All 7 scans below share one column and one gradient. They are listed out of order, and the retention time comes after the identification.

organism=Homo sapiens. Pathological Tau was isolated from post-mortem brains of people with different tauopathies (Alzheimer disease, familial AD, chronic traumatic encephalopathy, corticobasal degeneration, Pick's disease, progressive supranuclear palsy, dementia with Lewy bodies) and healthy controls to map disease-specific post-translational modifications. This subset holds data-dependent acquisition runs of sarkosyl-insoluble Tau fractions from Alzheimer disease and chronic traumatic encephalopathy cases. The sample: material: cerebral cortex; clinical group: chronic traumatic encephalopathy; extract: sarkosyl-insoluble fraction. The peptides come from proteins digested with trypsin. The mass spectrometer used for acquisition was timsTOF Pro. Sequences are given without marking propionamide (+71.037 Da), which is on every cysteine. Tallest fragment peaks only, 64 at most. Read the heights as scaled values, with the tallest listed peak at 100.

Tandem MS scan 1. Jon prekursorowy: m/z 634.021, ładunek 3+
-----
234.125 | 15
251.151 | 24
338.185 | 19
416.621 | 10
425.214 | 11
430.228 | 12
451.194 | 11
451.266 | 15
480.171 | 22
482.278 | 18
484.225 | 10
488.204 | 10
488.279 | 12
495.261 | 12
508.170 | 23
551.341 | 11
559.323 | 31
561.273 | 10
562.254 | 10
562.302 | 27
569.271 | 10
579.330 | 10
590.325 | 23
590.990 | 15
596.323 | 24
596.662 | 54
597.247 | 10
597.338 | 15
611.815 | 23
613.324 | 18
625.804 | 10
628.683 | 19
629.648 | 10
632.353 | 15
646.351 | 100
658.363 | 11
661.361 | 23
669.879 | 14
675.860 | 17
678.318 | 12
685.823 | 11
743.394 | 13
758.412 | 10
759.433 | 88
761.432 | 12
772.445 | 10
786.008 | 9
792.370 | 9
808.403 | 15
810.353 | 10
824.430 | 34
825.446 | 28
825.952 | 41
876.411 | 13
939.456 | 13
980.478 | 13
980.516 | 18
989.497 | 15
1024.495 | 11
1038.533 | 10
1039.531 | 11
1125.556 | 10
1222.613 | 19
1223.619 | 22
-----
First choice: LHSLVKPSVDYVCQLK, very strong, 99%
Fragment assignments:
ion	m/z
y4	562.302
y5	661.361
y6	824.430
y7	939.456
y8	1038.533
y9	1125.556
y10	1222.613
y10^2+	611.815
y11^2+	675.860
y14^2+	825.446
y15^3+	596.323
b2	251.151
b3	338.185
b4	451.266
b12^2+	669.879
internal PSVDY	562.254
y14^2+ M+1	825.952
y8 M+1	1039.531
y10 M+1	1223.619
Retention time: 50.7 min

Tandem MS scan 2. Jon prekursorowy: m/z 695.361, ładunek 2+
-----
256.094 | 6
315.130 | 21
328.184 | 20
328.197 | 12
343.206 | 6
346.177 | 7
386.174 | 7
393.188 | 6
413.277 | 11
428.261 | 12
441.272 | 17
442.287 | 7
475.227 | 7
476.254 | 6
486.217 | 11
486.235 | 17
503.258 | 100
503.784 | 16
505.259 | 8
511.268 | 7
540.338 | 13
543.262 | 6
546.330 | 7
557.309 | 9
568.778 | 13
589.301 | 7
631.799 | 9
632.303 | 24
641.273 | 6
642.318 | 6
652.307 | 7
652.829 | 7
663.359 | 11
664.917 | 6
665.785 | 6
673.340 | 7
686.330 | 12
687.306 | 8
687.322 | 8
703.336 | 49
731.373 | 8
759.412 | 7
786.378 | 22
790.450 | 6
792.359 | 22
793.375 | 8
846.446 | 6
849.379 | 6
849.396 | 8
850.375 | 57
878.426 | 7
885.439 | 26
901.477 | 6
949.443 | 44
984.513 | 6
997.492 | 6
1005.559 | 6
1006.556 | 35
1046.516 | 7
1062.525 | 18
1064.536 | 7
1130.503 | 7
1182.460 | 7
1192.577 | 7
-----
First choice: VDILVM(+15.99)AEPSSGR, very strong, 99%
Fragment assignments:
ion	m/z
y5	503.258
y6	632.303
y7	703.336
y8	850.375
y9	949.443
y9^2+	475.227
y10	1062.525
b3	328.184
b4	441.272
b5	540.338
b9	984.513
y5-17	486.235
y8-64	786.378
y9-64	885.439
a4	413.277
p-64^2+	663.359
Retention time: 48.1 min

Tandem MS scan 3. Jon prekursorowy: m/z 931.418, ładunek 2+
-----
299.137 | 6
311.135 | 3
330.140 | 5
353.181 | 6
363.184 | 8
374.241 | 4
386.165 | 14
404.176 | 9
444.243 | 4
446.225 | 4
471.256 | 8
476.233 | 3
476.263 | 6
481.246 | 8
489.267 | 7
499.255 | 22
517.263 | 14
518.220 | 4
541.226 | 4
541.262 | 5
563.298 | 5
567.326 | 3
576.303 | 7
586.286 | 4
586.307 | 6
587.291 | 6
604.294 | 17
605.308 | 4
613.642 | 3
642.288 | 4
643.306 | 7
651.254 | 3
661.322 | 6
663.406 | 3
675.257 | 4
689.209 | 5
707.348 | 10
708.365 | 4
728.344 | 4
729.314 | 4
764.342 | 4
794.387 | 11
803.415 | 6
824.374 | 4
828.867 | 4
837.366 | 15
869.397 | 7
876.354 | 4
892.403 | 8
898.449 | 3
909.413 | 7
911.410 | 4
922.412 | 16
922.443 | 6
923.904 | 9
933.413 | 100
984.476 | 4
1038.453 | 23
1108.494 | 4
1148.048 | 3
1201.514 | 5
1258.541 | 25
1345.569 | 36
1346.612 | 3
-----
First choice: STQSLSGYEDSGSSLMGR, very strong, 99%
Fragment assignments:
ion	m/z
y3	363.184
y4	476.263
y5	563.298
y7	707.348
y8	794.387
y9	909.413
y10	1038.453
y11	1201.514
y12	1258.541
y13	1345.569
y16^2+	837.366
b4	404.176
b5	517.263
b6	604.294
b7	661.322
b8	824.374
y15-18^2+	764.342
y16-17^2+	828.867
b3-18	299.137
b4-18	386.165
b5-18	499.255
b6-18	586.286
b7-18	643.306
a5	489.267
a6	576.303
p-18^2+	922.412
Retention time: 50.0 min

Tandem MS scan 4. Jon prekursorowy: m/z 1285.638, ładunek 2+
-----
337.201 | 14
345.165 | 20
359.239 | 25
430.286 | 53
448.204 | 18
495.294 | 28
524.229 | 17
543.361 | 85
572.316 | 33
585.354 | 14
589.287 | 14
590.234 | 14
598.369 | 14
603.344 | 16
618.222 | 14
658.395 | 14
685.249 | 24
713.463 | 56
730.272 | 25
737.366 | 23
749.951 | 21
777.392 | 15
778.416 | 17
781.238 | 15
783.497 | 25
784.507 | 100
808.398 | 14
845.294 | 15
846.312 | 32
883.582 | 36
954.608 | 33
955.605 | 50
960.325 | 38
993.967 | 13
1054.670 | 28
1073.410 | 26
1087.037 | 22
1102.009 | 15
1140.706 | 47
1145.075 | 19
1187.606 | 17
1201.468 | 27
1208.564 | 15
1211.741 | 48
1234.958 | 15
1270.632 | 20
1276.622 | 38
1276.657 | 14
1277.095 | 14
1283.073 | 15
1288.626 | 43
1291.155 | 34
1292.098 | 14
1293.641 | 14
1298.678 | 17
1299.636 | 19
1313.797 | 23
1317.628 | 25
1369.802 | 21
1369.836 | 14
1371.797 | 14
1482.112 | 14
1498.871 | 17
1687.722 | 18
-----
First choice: YCMFNDDIQGTASVAVAGILAALR, very strong, 99%
Fragment assignments:
ion	m/z
y3	359.239
y4	430.286
y5	543.361
y7	713.463
y8	784.507
y9	883.582
y10	954.608
y12	1140.706
y13	1211.741
y15	1369.802
b5	730.272
b6	845.294
b7	960.325
b8	1073.410
b9	1201.468
b15	1687.722
p-18^2+	1276.622
Retention time: 103.6 min

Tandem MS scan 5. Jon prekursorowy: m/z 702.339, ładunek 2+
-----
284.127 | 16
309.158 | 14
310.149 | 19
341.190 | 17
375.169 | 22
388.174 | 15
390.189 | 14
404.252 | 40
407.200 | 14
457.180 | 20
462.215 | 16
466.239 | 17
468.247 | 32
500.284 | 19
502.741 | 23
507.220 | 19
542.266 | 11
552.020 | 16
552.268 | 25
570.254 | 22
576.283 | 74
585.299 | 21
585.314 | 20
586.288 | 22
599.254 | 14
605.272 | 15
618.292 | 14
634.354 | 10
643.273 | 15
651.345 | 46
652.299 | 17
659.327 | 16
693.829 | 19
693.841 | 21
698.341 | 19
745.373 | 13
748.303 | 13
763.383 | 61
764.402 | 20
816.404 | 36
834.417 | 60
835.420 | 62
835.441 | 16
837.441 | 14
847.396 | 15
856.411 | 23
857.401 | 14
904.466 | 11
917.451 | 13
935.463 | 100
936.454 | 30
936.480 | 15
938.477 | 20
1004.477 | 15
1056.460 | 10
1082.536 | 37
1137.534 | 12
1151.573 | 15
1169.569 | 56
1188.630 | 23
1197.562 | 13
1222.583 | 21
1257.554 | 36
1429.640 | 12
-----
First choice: SFSFTAETEKEK, very strong, 99%
Fragment assignments:
ion	m/z
y3	404.252
y6	763.383
y7	834.417
y8	935.463
y8^2+	468.247
y9	1082.536
y10	1169.569
y10^2+	585.299
b5	570.254
b11	1257.554
y6-18	745.373
y7-18	816.404
y8-18	917.451
y10-18	1151.573
y10-18^2+	576.283
p-17^2+	693.829
y7 M+1	835.420
Retention time: 30.7 min

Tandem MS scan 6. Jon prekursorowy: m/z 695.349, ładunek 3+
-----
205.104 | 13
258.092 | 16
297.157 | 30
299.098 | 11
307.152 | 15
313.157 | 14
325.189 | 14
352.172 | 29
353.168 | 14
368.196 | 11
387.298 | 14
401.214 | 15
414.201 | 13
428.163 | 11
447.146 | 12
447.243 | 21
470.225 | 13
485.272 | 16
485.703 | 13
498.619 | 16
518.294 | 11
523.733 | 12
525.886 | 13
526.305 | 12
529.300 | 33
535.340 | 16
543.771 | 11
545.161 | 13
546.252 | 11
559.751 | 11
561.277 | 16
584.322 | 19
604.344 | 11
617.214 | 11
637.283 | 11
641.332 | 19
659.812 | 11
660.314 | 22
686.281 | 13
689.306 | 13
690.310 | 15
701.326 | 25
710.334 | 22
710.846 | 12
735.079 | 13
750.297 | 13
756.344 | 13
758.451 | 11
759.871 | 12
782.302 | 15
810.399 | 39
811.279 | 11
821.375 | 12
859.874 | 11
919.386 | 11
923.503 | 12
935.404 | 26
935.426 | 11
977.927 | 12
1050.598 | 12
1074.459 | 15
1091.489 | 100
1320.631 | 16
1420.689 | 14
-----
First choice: FGFLTVTNLGVENMNHYK, very strong, 99%
Fragment assignments:
ion	m/z
y3	447.243
y4	561.277
y7	935.404
y9	1091.489
y9^2+	546.252
y11^2+	659.812
y12^2+	710.334
y13^2+	759.871
y14^2+	810.399
b3	352.172
y9-17	1074.459
y12-18^2+	701.326
Retention time: 79.9 min

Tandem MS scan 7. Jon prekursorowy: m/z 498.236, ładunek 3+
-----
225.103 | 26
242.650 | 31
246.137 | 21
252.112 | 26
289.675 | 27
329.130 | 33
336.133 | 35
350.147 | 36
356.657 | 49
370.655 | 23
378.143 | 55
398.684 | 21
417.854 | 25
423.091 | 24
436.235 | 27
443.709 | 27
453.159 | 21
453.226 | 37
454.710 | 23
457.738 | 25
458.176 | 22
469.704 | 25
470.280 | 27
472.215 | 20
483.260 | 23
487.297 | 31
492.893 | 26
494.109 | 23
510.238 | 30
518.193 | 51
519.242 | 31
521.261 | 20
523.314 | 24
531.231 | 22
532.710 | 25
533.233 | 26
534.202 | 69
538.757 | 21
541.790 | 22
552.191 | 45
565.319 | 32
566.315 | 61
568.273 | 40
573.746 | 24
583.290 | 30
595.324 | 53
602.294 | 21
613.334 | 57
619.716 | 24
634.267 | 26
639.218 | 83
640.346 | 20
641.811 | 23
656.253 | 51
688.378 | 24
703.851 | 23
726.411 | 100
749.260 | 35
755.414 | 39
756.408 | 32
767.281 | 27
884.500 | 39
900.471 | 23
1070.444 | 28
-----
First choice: (-17.03)-QEHCSQLESHLK, very strong, 99%
Fragment assignments:
ion	m/z
y4^2+	242.650
y5	613.334
y6	726.411
b3	378.143
b4	552.191
b5	639.218
b6	767.281
y5-18	595.324
b6-18	749.260
a3	350.147
Retention time: 24.5 min